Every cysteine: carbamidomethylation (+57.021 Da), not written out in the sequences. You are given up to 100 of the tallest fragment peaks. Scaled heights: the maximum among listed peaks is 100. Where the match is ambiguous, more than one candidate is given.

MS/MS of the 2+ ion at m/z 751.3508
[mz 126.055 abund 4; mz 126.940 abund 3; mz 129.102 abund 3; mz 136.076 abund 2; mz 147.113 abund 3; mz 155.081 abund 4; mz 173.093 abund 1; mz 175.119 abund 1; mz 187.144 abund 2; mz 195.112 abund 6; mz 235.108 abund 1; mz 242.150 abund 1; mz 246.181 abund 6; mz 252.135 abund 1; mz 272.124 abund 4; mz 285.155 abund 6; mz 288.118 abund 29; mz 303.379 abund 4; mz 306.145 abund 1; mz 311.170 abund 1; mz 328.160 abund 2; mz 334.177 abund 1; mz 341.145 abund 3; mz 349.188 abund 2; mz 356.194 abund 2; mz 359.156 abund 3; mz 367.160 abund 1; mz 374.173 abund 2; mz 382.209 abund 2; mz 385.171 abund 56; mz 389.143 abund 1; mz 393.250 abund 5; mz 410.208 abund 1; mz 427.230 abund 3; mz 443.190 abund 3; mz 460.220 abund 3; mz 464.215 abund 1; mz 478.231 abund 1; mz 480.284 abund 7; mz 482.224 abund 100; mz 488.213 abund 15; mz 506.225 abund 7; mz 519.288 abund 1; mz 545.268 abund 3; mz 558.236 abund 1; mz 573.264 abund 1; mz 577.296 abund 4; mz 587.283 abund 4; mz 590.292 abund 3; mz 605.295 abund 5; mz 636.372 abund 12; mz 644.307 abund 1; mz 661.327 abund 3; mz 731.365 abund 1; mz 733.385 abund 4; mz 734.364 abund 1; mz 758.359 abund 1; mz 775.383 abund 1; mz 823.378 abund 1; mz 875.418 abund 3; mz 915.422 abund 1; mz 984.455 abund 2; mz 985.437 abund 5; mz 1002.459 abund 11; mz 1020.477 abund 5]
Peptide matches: {"VGQAAYANTGSPPPGD": "99%"}
PTMs: none | Error: +1.7 ppm | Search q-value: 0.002 | Observed mass: 1500.687 Da | Residues whose order the peaks leave open: V1-Q3, N8-S11, P14-D16
Ion assignments:
288.118	y_3 +PGD
385.171	y_4 +P
482.224	y_5 +P
285.155	b_3 +VGQ
356.194	b_4 +A
427.230	b_5 +A
590.292	b_6 +Y
661.327	b_7 +A
1020.477	b_11
367.160	y_4-18
464.215	y_5-18
410.208	b_5-17
573.264	b_6-17
644.307	b_7-17
915.422	b_10-18
1002.459	b_11-18
129.102	a_2
155.081	int PG
195.112	int PP
235.108	int AY
252.135	int PPG
306.145	int AAY
328.160	int GQAA
349.188	int PPPG
136.076	Y immonium

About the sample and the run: The protease used was trypsin. Fragment ions were generated by HCD.